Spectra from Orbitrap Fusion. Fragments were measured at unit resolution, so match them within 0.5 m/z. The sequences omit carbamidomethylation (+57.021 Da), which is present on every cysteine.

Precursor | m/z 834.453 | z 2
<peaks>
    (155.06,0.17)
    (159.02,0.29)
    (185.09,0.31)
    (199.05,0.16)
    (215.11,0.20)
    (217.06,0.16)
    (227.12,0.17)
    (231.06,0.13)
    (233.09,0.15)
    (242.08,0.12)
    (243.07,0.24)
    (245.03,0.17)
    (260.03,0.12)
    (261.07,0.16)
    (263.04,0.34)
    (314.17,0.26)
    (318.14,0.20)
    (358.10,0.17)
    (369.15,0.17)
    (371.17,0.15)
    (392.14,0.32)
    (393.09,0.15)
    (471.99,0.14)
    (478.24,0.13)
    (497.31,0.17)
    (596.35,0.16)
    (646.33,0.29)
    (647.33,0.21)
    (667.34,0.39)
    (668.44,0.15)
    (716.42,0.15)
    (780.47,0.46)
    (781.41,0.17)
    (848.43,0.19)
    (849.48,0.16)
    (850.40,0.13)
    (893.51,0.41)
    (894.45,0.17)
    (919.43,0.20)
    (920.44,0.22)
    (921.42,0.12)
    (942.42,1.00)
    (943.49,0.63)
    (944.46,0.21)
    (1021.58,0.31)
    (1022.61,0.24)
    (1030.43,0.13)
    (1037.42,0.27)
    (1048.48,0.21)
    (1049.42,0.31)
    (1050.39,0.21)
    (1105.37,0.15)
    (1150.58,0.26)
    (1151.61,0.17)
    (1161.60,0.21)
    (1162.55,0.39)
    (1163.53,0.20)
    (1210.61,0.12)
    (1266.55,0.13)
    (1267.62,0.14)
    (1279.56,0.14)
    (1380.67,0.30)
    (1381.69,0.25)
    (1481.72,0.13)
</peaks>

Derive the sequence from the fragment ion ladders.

Taking the precursor at m/z 834.453 with its charge of 2+, we get a neutral mass of 1666.891 Da.

y series (read from the C-terminus; start 19.018, water plus a proton):
y? 185.09: +166.07 = a gap, left open
y? 369.15: +184.06 = a gap consistent with A + L/I, or P + S
y? 497.31: +128.16 = K/Q
y? 596.35: +99.04 = V
y? 667.34: +70.99 = A
y? 780.47: +113.13 = L/I
y? 893.51: +113.04 = L/I
y? 1021.58: +128.07 = K/Q
y? 1150.58: +129.00 = E
y? 1279.56: +128.98 = E
y? 1380.67: +101.11 = T
y? 1481.72: +101.05 = T
From the last y ion to the whole peptide (MH+): 186.18 = W

What the steps support is WTTEE(K/Q)LLAV(K/Q)[184.06][166.07]; they leave the rest open. I and L are not distinguished.

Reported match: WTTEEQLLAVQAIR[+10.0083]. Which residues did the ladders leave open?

- AI: calculated 184.121, observed 184.06
- R[+10.0083]: calculated 166.109, observed 166.07
Total: 1666.892 Da calculated, 1666.891 Da from the precursor.

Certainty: 0.99
Peaks accounted for: y1 at 185.09 | y3 at 369.15 | y4 at 497.31 | y5 at 596.35 | y6 at 667.34 | y7 at 780.47 | y8 at 893.51 | y9 at 1021.58 | y10 at 1150.58 | y11 at 1279.56 | y12 at 1380.67 | y13 at 1481.72 | b3-H2O at 371.17 | a2 at 260.03 | y6 13C at 668.44 | y7 13C at 781.41 | y8 13C at 894.45 | y9 13C at 1022.61 | y10 13C at 1151.61 | y12 13C at 1381.69